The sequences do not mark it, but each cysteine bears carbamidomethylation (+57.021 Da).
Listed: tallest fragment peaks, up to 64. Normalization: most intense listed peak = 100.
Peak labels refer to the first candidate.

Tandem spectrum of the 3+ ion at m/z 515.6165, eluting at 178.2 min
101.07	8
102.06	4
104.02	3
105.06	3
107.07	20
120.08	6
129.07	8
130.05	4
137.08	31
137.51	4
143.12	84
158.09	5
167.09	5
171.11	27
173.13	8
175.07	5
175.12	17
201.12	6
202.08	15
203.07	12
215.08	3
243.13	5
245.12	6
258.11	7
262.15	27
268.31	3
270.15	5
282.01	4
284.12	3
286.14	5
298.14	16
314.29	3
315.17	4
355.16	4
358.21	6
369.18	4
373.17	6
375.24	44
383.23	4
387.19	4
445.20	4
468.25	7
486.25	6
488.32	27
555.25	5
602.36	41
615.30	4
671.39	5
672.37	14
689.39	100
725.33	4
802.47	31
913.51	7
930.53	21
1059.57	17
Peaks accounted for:
175.12 → y1 +R
262.15 → y2 +S
375.24 → y3 +I
488.32 → y4 +L
602.36 → y5 +N
689.39 → y6 +S
802.47 → y7 +I
930.53 → y8 +Q
1059.57 → y9 +E
171.11 → b2 +AV
286.14 → b3 +D
373.17 → b4 +S
486.25 → b5 +L
615.30 → b6 +E
158.09 → y1-NH3
245.12 → y2-NH3
358.21 → y3-NH3
671.39 → y6-H2O
672.37 → y6-NH3
913.51 → y8-NH3
355.16 → b4-H2O
468.25 → b5-H2O
143.12 → a2
173.13 → SL-CO internal
175.07 → DS-CO internal
201.12 → SL internal
202.08 → SN internal
203.07 → DS internal
243.13 → LE internal
258.11 → EQ internal
315.17 → ISN internal
101.07 → immonium Q
102.06 → immonium E
Sequence: AVDSLEQISNLISR
Assignment confidence: 99%
Modifications: none
Calculated monoisotopic mass: 1543.8206 Da
From protein: Kynurenine 3-monooxygenase (KMO, O15229)
Position in protein: 473-486
Protein's organism: Homo sapiens
Residues the ladder does not order: A1-V2

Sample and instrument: The sample under study is from Homo sapiens. Sample details: method: Q Exactive, LC-MS/MS. Digestion was done with trypsin. Fragmented by HCD.